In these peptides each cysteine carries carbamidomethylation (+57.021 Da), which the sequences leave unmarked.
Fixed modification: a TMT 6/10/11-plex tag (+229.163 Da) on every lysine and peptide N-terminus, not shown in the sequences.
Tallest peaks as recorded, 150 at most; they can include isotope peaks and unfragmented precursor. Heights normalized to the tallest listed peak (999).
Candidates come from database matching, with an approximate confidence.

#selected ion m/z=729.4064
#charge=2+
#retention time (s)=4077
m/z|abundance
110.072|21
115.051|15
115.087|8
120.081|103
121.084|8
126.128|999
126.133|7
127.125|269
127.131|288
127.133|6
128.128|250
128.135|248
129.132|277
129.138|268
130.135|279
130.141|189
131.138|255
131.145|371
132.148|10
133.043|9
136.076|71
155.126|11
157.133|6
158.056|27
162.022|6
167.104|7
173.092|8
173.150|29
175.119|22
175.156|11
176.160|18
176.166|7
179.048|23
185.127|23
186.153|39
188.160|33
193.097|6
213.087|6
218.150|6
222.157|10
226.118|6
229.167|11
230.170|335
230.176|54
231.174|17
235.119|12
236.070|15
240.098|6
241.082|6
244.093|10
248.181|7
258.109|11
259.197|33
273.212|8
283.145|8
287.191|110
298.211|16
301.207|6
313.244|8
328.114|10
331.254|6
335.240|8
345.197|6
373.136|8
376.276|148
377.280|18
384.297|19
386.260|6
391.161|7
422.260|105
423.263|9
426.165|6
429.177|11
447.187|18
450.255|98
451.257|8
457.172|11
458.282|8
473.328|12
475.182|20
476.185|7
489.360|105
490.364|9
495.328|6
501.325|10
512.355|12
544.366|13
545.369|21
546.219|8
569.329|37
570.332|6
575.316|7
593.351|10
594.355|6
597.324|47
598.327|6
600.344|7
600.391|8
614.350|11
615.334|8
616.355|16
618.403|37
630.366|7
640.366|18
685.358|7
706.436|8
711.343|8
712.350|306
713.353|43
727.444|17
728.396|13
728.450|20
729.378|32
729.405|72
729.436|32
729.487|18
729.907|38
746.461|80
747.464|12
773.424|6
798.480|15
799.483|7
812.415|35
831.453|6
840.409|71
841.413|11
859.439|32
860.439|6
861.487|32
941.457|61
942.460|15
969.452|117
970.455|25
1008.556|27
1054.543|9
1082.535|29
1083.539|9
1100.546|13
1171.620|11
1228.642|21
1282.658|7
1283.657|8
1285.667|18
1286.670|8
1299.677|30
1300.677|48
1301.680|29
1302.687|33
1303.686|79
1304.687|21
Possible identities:
1. GYFDQELK [very high]
Formula: C62[13C]8H106N12[15N]2O19
Theoretical neutral mass: 1456.7968 Da
Precursor mass error: +1.0 ppm
Share of listed intensity explained: 82%
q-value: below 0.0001
Order not fixed by the main ion series: none
Annotated peaks:
| m/z | ion |
|---|---|
| 376.276 | y1 |
| 489.360 | y2 |
| 618.403 | y3 |
| 746.461 | y4 |
| 861.487 | y5 |
| 1008.556 | y6 |
| 1171.620 | y7 |
| 287.191 | b1 |
| 450.255 | b2 |
| 597.324 | b3 |
| 712.350 | b4 |
| 840.409 | b5 |
| 969.452 | b6 |
| 1082.535 | b7 |
| 600.391 | y3-H2O |
| 728.450 | y4-H2O |
| 259.197 | a1 |
| 422.260 | a2 |
| 569.329 | a3 |
| 812.415 | a5 |
| 941.457 | a6 |
| 1054.543 | a7 |
| 729.405 | precursor²⁺ |
| 240.098 | internal QE-H2O |
| 244.093 | internal DQ |
| 258.109 | internal QE |
| 373.136 | internal DQE |
| 391.161 | internal FDQ |
| 426.165 | internal YFD |
| 120.081 | imm(F) |
| 136.076 | imm(Y) |
| 230.170 | cleaved tag |
| 126.128 | reporter ion |
| 126.133 | reporter ion |
| 127.125 | reporter ion |
| 127.131 | reporter ion |
| 127.133 | reporter ion |
| 128.128 | reporter ion |
| 128.135 | reporter ion |
| 129.132 | reporter ion |
| 129.138 | reporter ion |
| 130.135 | reporter ion |
| 130.141 | reporter ion |
| 131.138 | reporter ion |
| 131.145 | reporter ion |
| 121.084 | imm(F) iso1 |
| 132.148 | reporter ion iso1 |
| 231.174 | cleaved tag iso1 |
| 377.280 | y1 iso1 |
| 423.263 | a2 iso1 |
| 451.257 | b2 iso1 |
| 490.364 | y2 iso1 |
| 570.332 | a3 iso1 |
| 598.327 | b3 iso1 |
| 713.353 | b4 iso1 |
| 729.907 | precursor²⁺ iso1 |
| 747.464 | y4 iso1 |
| 841.413 | b5 iso1 |
| 942.460 | a6 iso1 |
| 970.455 | b6 iso1 |
| 1083.539 | b7 iso1 |

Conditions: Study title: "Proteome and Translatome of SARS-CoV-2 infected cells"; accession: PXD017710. The biological material was derived from Homo sapiens. Experimental condition: run type: fraction series; material: cells; fraction: 3. For digestion, trypsin was used. Fragmentation by HCD; spectra measured on Q Exactive HF.